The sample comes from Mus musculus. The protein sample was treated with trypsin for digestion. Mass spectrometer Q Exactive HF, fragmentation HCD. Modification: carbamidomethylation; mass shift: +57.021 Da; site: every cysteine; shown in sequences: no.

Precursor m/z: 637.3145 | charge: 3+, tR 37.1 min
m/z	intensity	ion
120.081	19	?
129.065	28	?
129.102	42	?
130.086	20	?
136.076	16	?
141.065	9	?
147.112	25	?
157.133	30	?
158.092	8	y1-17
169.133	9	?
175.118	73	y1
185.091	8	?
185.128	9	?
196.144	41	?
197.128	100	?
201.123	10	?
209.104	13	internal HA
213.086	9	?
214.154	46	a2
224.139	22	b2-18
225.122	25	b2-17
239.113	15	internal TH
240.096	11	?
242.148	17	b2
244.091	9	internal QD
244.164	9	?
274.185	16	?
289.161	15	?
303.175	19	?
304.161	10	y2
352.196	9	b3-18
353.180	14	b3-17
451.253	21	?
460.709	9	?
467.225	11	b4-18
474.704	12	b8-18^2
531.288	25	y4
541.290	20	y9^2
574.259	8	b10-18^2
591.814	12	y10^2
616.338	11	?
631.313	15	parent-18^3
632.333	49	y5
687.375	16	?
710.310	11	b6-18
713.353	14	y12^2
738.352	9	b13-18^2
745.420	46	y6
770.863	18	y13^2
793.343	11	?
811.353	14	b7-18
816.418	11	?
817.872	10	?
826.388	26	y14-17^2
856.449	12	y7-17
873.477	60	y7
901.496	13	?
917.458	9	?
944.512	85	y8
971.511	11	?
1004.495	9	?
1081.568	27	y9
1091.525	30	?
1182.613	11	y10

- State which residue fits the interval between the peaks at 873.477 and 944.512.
  Here the gap is 71.035, a match for alanine (A) with its residue mass of 71.037.

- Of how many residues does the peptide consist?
  16 residues long.

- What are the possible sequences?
  QLQDNETHAQLTNLER
Chance of being right: 0.99